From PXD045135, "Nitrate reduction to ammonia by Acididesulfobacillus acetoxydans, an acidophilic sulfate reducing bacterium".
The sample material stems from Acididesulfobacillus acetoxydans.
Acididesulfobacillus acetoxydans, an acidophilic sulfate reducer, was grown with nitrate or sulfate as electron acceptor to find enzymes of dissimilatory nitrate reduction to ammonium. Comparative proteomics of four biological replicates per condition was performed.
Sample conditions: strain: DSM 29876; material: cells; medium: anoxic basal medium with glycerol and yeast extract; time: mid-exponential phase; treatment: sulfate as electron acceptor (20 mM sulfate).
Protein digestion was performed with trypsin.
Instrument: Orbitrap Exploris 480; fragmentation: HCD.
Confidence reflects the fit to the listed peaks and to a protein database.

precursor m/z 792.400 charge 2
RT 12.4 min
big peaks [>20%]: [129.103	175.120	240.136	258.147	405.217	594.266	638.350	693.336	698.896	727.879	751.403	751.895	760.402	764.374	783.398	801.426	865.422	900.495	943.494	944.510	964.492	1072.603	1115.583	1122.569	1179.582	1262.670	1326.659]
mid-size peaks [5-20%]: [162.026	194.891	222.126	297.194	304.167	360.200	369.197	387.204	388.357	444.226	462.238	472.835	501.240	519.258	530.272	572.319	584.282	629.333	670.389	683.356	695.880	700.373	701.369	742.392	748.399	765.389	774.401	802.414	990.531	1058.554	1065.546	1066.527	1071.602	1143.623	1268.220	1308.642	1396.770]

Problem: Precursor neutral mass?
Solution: A neutral mass of 1582.785 Da follows from (m/z − 1.00728) × 2.

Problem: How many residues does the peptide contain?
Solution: The peptide has 16 residues.

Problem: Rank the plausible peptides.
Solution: EKFGGTVTAVSM(ox)GGAR
P(correct): 99%

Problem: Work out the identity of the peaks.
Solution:
y1: 175.120
y4: 360.200
y6: 594.266
y7: 693.336
y8: 764.374
y9: 865.422
y10: 964.492
y11: 1065.546
y12: 1122.569
y13: 1179.582
y14: 1326.659
y15++: 727.879
b2: 258.147
b3: 405.217
b4: 462.238
b5: 519.258
b10: 990.531
y8-CH4SO: 700.373
y9-CH4SO: 801.426
y10-CH4SO: 900.495
y13-CH4SO: 1115.583
y14-H2O: 1308.642
y15-CH4SO++: 695.880
b2-H2O: 240.136
b3-H2O: 387.204
b4-H2O: 444.226
b5-H2O: 501.240
b7-H2O: 701.369
b8-H2O: 802.414
b11-H2O++: 530.272
parent-CH4SO++: 760.402
parent-H2O++: 783.398

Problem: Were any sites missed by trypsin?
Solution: Cleavage was missed after K2, for a total of 1.

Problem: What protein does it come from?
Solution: Electron transfer flavoprotein subunit beta (DEACI_0459, A0A8S0X370), residues 50 to 65.